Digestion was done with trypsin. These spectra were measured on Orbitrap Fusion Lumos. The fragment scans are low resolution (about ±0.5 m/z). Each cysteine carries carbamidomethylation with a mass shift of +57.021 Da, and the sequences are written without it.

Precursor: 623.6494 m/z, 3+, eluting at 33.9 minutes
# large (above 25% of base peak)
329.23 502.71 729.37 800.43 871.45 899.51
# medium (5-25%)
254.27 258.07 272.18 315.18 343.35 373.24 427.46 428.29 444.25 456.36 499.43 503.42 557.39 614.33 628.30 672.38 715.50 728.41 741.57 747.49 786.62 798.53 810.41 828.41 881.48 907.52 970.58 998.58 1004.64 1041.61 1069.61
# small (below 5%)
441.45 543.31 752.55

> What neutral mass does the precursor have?
Neutral mass: 1867.926 Da; formula: (m/z − 1.00728) × 3.

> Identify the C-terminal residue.
That is arginine (R).

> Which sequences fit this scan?
GTLALDAGEAVAAGDIDGPR [99%]

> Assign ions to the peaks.
254.27 b3-H2O or y2-H2O, 272.18 y2 or b3, 329.23 y3, 343.35 b4, 428.29 a5, 441.45 b10-H2O^2, 444.25 y4, 456.36 b5, 557.39 y5, 672.38 y6, 729.37 y7, 800.43 y8, 810.41 b9-H2O, 828.41 b9, 871.45 y9, 881.48 b10-H2O, 899.51 b10, 970.58 y10, 998.58 b11, 1041.61 y11, 1069.61 b12

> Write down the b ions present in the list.
b4, b5, b9, b10, b11 and b12.

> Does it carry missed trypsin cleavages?
None were missed.